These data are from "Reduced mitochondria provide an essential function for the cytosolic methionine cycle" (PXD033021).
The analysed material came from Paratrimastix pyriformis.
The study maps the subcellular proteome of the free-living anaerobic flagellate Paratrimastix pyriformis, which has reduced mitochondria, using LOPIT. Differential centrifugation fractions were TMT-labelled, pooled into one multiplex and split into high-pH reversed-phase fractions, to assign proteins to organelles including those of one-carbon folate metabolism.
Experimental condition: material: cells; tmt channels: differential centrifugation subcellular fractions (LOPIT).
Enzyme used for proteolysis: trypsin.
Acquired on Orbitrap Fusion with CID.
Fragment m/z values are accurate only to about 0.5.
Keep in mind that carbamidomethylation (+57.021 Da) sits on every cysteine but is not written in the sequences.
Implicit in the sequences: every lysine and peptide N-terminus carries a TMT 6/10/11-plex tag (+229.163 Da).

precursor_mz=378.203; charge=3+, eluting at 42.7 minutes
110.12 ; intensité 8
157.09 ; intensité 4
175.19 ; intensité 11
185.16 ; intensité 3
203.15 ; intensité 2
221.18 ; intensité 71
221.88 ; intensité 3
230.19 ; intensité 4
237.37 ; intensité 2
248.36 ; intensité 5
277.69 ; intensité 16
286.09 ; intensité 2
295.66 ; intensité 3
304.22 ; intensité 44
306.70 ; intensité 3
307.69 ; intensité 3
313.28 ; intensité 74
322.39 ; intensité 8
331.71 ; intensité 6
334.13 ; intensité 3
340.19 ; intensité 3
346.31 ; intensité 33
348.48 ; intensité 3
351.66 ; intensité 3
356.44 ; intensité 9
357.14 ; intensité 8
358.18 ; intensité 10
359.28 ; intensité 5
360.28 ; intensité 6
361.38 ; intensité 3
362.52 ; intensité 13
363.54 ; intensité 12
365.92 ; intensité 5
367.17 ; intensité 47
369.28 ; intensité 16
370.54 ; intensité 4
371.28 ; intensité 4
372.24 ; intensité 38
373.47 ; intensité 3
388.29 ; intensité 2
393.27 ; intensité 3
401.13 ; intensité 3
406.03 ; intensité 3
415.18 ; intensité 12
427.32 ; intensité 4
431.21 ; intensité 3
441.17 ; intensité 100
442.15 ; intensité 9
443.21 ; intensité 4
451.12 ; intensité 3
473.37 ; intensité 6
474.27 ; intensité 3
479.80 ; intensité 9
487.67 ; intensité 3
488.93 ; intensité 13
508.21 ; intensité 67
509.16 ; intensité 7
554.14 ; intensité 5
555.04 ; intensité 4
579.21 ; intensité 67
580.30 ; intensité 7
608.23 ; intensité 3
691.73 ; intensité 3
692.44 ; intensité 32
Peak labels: y1 175.19 | y2 304.22 | y3 441.17 | y3²⁺ 221.18 | y4²⁺ 277.69 | y5²⁺ 313.28 | b1 393.27 | b2 508.21 | b3 579.21 | b4 692.44 | b5²⁺ 415.18 | b6²⁺ 479.80 | parent-H2O³⁺ 372.24 | imm. H 110.12 | y3 iso1 442.15 | b2 iso1 509.16 | b3 iso1 580.30
Shortlist:
1. YDALHER (prob. 99%)
PTMs: only the fixed ones; Chemical formula: C47[13C]4H78N13[15N]O15; Share of listed intensity explained: 66%; Bonds covered: 6 of 6; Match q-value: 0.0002; From protein: Sugar O-acetyltransferase (PAPYR_2630, A0ABQ8URL5); Measured neutral mass: 1131.587 Da; Stretches of unproven order: none